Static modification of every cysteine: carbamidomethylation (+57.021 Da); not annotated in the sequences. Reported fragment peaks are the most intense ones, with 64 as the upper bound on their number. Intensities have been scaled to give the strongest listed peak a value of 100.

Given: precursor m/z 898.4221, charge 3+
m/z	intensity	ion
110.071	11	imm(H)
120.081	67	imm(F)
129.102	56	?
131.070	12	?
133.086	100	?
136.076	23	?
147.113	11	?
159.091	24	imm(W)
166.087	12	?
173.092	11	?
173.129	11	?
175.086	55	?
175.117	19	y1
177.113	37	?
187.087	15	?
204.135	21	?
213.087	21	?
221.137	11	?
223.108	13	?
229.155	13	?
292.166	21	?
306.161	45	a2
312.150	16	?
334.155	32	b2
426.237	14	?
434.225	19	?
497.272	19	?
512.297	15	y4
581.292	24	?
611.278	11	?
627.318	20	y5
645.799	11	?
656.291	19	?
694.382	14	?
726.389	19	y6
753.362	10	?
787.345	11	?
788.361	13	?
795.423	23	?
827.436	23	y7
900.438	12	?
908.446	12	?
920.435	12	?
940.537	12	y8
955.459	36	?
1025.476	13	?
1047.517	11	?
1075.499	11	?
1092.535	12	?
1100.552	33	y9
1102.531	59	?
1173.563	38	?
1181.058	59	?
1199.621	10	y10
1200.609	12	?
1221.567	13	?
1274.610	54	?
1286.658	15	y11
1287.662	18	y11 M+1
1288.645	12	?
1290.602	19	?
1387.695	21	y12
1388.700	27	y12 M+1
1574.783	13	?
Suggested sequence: FWPDVSAADMWTSVCLTVDTVHR (very strong)
Modifications: only the fixed ones; Intensity explained: 28%; Bonds covered: 11 of 22; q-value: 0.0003; Stretches of unproven order: F1-W2, P3-W11, T20-H22

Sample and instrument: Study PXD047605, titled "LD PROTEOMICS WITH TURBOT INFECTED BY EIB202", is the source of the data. Source organism: Scophthalmus maximus. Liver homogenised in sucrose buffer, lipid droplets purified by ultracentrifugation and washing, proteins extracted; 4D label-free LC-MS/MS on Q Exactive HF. Proteins were proteolysed with trypsin. Note that the data were acquired on Q Exactive HF with HCD fragmentation.